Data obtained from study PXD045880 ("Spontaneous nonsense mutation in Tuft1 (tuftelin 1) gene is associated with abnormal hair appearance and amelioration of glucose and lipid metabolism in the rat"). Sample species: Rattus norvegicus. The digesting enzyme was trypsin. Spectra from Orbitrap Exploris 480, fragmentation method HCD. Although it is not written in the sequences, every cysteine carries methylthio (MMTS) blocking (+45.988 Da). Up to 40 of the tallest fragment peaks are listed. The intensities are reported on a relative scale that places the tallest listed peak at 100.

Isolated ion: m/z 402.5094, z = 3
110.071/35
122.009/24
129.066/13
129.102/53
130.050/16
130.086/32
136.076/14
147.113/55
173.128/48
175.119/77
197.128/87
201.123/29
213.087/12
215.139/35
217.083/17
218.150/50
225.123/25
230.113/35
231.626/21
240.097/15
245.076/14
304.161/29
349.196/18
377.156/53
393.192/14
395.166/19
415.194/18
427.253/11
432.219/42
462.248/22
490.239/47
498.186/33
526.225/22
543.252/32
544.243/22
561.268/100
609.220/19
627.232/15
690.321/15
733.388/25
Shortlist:
1. EQHIAECMAK - 99%
Mods: only the fixed ones
Calculated monoisotopic mass: 1204.5039 Da
Mass error: +2.1 ppm
Bond coverage: 6 of 9
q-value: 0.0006
Protein match: Large ribosomal subunit protein mL64 (Gadd45gip1, Q5XJW2)
Assigned peaks:
110.071/35 (immonium H)
122.009/24 (unassigned)
129.066/13 (unassigned)
129.102/53 (y1-H2O)
130.050/16 (unassigned)
130.086/32 (y1-NH3)
136.076/14 (unassigned)
147.113/55 (y1)
173.128/48 (unassigned)
175.119/77 (unassigned)
197.128/87 (unassigned)
201.123/29 (y2-NH3)
213.087/12 (unassigned)
215.139/35 (unassigned)
217.083/17 (unassigned)
218.150/50 (y2)
225.123/25 (unassigned)
230.113/35 (a2)
231.626/21 (unassigned)
240.097/15 (b2-H2O)
245.076/14 (unassigned)
304.161/29 (unassigned)
349.196/18 (y3)
377.156/53 (b3-H2O)
393.192/14 (unassigned)
395.166/19 (b3)
415.194/18 (unassigned)
427.253/11 (unassigned)
432.219/42 (unassigned)
462.248/22 (unassigned)
490.239/47 (b4-H2O)
498.186/33 (y4)
526.225/22 (unassigned)
543.252/32 (unassigned)
544.243/22 (unassigned)
561.268/100 (b5-H2O)
609.220/19 (y5-H2O)
627.232/15 (y5)
690.321/15 (b6-H2O)
733.388/25 (unassigned)